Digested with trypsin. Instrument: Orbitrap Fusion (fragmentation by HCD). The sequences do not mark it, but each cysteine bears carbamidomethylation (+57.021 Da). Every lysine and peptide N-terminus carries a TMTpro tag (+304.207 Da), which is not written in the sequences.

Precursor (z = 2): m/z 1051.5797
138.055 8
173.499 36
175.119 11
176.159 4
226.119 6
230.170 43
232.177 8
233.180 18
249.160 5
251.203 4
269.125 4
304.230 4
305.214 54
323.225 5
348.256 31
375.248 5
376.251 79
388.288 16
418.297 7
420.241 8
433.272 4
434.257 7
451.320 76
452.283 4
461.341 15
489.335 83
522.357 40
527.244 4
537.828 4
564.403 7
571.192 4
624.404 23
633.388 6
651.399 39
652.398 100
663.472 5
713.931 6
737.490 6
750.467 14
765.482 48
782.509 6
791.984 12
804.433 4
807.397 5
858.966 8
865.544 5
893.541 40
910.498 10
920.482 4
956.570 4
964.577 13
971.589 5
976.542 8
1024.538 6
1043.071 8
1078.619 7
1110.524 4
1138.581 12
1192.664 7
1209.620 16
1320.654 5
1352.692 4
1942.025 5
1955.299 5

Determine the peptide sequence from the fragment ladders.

Taking the precursor at m/z 1051.5797 with its charge of 2+, we get a neutral mass of 2101.145 Da.

Take water plus a proton (19.018) as the start and read the y series from the C-terminus:
y1 451.320: +432.302 = K(+304.21)
y2 522.357: +71.037 = A
y3 651.399: +129.042 = E
y4 750.467: +99.068 = V
y5 910.498: +160.031 = C(+57.02)
y6 1024.538: +114.040 = N
y7 1138.581: +114.043 = N
y8 1209.620: +71.039 = A
Subtract the last y ion from the whole peptide (MH+): 892.53 = an open gap

With a proton (1.007) as the starting point, the b ladder from the N-terminus reads:
b1 376.251: +375.244 = A with the terminal +304.21
b2 489.335: +113.084 = L/I
b3 652.398: +163.063 = Y
b4 765.482: +113.084 = L/I
b5 893.541: +128.059 = Q
b6 964.577: +71.036 = A
b7 1078.619: +114.042 = N
b8 1192.664: +114.045 = N
b9 1352.692: +160.028 = C(+57.02)

ALYIQANNCVEAK is the matched peptide, and its calculated mass is 2101.149 Da. The ladders do not distinguish L from I.

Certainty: 0.99
Annotation: 305.214 whole tag; 348.256 a1; 376.251 b1; 451.320 y1; 461.341 a2; 489.335 b2; 522.357 y2; 624.404 a3; 633.388 y3-H2O; 651.399 y3; 652.398 b3; 737.490 a4; 750.467 y4; 765.482 b4; 865.544 a5; 893.541 b5; 910.498 y5; 964.577 b6; 1024.538 y6; 1043.071 parent-NH3++; 1078.619 b7; 1138.581 y7; 1192.664 b8; 1209.620 y8; 1320.654 y9-NH3; 1352.692 b9